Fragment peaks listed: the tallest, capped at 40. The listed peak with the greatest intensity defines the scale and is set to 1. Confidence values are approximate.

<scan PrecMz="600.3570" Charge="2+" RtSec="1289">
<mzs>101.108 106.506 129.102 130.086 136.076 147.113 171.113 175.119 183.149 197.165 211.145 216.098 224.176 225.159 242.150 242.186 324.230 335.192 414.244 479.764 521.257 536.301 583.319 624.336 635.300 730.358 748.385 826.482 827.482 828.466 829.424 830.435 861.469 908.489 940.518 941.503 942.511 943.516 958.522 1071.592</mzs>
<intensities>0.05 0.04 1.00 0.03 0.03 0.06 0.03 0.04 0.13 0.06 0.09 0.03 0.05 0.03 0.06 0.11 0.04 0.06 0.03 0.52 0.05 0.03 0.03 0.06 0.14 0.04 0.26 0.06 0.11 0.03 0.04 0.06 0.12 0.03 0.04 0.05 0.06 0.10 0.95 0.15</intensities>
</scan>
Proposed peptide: KLPLLNADSTK, near certain, 99%
Mods: none
Formula: C53H94N14O17
Mass error: +6.1 ppm
Matched intensity: 79%
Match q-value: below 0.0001
From protein: histidine kinase (Celly_1239, F0RGN8)
Residues: 543-553
Ion assignments:
a1: 101.108
y1-18: 129.102
y1-17: 130.086
y1: 147.113
internal-LP-28: 183.149
internal-LP: 211.145
b2-18: 224.176
b2-17: 225.159
b2: 242.186
internal-LPL: 324.230
y3: 335.192
y9^2: 479.764
y5: 521.257
y10^2: 536.301
internal-PLLNAD: 624.336
y6: 635.300
y7: 748.385
y8: 861.469
y9-18: 940.518
y9-17: 941.503
y9: 958.522

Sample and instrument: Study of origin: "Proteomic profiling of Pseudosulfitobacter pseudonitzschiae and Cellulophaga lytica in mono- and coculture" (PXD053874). Species listed for the study: Cellulophaga lytica and Pseudosulfitobacter pseudonitzschiae. Recorded for this sample: material: cells from agar colonies; medium: RMAR agar (1.2% agar). Cleavage enzyme: trypsin. The instrument in this experiment was Orbitrap Exploris 480; ions were fragmented by HCD.